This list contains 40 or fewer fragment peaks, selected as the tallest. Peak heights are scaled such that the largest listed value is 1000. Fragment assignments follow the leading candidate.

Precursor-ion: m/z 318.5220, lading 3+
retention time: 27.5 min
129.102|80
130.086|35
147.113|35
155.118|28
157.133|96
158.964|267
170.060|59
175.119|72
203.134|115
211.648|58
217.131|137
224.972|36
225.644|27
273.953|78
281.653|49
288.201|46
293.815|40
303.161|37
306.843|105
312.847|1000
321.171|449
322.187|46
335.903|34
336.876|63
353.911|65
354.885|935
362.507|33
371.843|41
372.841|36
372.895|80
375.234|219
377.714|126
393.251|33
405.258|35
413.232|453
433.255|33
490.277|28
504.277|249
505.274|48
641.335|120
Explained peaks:
prec-NH3^3+ 312.847
y(7)^2+ 413.232
y(5)^2+ 321.171
y(4) 504.277
y(3) 375.234
b(4)-NH3^2+ 217.131
y(6)^2+ 377.714
y(5) 641.335
y(1) 175.119
b(5)-NH3^2+ 281.653
internal-AIH 322.187
y(2) 288.201
b(4)-NH3 433.255
b(4)^2+ 225.644
Peptide call: KAIHESLR [almost certain, 99%]
Mass error: -1.3 ppm; Cleavages seen: 7 of 7; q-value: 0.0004; Taxon: Schizosaccharomyces pombe; Measured neutral mass: 952.544 Da

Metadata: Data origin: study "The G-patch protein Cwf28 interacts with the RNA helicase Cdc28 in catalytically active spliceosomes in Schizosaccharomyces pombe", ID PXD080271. The biological material was derived from Schizosaccharomyces pombe. Experimental condition: strain: h- cwf28-TAP::KanMX4; genotype: Cwf28 C-terminally TAP-tagged; material: tandem affinity purification eluate from cells; treatment: bait: Cwf28-TAP; medium: YE + 5S, 32 °C; extract: tandem affinity purification, tryptic digest. The digest was prepared with trypsin. Setup: LTQ Orbitrap Elite, HCD.